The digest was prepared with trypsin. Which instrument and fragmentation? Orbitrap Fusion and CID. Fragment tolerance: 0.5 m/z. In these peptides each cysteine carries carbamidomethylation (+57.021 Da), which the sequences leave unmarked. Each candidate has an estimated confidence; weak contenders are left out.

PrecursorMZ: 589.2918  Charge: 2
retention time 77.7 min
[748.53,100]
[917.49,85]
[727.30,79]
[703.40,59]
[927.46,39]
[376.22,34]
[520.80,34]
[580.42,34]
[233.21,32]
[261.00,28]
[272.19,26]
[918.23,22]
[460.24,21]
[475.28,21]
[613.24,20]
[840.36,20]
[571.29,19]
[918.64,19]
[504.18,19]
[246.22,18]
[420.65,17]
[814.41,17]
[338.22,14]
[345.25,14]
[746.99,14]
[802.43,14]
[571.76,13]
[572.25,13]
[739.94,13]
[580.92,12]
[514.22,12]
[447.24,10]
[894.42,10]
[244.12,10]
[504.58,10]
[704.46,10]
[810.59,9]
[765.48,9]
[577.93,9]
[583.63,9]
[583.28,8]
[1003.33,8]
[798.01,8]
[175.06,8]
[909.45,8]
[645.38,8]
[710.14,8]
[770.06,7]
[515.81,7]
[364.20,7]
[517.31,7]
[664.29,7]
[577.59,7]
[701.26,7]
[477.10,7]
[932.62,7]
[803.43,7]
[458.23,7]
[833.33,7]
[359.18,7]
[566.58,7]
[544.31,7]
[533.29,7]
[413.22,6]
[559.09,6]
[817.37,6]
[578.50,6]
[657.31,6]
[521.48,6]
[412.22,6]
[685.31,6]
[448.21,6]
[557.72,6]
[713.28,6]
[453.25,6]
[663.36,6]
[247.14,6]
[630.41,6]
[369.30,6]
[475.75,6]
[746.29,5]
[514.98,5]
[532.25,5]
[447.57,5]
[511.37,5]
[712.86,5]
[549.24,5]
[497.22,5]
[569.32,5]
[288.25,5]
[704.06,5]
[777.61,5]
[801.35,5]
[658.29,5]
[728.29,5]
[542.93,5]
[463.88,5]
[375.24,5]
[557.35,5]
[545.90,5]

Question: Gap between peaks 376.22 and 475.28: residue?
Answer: The match is valine (V): gap 99.06, residue mass 99.07.

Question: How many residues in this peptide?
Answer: Residue count: 10.

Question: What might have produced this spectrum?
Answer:
1. LFDVNEDGLR | secure, 99%

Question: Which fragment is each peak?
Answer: y1 +R 175.06; y2 +L 288.25; y3 +G 345.25; y4 +D 460.24; y6 +NE 703.40; y7 +V 802.43; y8 +D 917.49; b3 +LFD 376.22; b4 +V 475.28; b7 +NED 833.33; y6-18 685.31; b6-17 701.26; a2 233.21; a4 447.24; b5-18 or y5-18 571.29; precursor-18^2 580.42; y7 M+1 803.43

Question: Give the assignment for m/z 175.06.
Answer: m/z 175.06 corresponds to y1, i.e. the last residue (R), charge 1+.

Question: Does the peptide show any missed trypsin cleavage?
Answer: None.

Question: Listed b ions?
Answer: b3, b4 and b7.